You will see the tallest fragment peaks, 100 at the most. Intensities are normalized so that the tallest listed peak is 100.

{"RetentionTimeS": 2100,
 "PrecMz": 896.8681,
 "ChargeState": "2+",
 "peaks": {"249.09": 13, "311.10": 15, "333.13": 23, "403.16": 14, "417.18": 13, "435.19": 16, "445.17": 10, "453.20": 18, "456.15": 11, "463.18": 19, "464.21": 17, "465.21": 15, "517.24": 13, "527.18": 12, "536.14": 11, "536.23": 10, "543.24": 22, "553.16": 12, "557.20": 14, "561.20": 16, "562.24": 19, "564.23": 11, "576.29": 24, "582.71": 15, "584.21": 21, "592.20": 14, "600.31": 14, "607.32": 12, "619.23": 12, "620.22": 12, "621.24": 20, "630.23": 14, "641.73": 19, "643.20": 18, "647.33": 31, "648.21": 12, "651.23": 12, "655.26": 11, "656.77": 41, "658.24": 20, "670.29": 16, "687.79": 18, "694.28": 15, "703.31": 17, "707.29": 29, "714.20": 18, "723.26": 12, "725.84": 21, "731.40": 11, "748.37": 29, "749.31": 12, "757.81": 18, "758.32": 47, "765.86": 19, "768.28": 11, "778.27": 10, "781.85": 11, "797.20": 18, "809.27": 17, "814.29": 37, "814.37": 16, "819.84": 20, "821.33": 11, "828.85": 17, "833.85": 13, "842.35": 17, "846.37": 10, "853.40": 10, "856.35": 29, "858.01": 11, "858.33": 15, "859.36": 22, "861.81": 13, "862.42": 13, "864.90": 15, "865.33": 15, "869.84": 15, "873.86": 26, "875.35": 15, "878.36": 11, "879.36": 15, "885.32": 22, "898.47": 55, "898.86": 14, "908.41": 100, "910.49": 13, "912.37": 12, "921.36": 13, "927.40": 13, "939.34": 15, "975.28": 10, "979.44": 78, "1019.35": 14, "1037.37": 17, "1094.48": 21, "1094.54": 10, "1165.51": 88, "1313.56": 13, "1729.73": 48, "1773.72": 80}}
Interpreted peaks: 908.41 y7+, 1165.51 y10+, 979.44 y8+, 656.77 y11++, 814.29 b7+, 647.33 y5+, 748.37 y6+, 707.29 y12++, 576.29 y4+, 885.32 b8+, 1094.48 y9+, 463.18 b4-H2O+, 757.81 y13++, 749.31 y13-NH3++, 564.23 b5-CH4SO+
First choice: YDTTM(+15.99)ADAC(+57.02)TALC(+57.02)QR
How sure: 0.99
Runners-up: none
Modifications: oxidation on M5, carbamidomethylation on C9 and carbamidomethylation on C13
Precursor error: -0.5 ppm
Share of listed intensity explained: 28%
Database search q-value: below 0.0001
Precursor neutral mass: 1791.722 Da
Order taken from the database: Y1-D2, L12-R15

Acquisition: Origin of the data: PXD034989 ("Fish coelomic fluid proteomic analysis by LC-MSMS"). The digesting enzyme was trypsin. Acquisition was done on timsTOF Pro.